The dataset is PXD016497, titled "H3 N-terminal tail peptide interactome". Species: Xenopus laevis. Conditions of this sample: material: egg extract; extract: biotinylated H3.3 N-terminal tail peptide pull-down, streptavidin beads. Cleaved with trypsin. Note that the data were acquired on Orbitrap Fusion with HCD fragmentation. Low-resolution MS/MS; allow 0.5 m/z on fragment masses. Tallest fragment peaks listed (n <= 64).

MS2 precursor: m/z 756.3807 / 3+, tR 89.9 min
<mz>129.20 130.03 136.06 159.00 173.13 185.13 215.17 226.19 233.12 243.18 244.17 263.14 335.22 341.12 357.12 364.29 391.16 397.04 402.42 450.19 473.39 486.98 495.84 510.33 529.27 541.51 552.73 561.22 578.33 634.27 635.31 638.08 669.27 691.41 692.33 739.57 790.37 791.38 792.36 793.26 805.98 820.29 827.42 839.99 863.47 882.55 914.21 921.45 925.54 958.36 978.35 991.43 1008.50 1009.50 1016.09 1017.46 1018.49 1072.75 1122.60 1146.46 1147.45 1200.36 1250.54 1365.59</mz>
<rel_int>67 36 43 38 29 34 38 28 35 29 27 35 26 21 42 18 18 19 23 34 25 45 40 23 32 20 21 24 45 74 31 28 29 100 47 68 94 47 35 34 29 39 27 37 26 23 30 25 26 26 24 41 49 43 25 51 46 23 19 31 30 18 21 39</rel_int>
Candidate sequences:
- RFNTDWTSLENLVLQDSTK - secure
Elemental formula: C99H155N27O34
Backbone bonds with an ion: 12 of 18
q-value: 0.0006
Measured neutral mass: 2266.120 Da
Order taken from the database: R1-N3, T4-D5, N11-L12, S17-K19
Fragment ions:
a1 or y1-H2O: 129.20
W immonium: 159.00
y3: 335.22
y4: 450.19
b9-NH3++ or b9-H2O++: 552.73
b9++ or y5-NH3: 561.22
y5: 578.33
b5: 634.27
b5 isotope: 635.31
y6: 691.41
y6 isotope: 692.33
b12++: 739.57
y7: 790.37
y7 isotope: 791.38
b6: 820.29
b7: 921.45
y16++: 925.54
b8: 1008.50
y9: 1017.46
y10: 1146.46
b10: 1250.54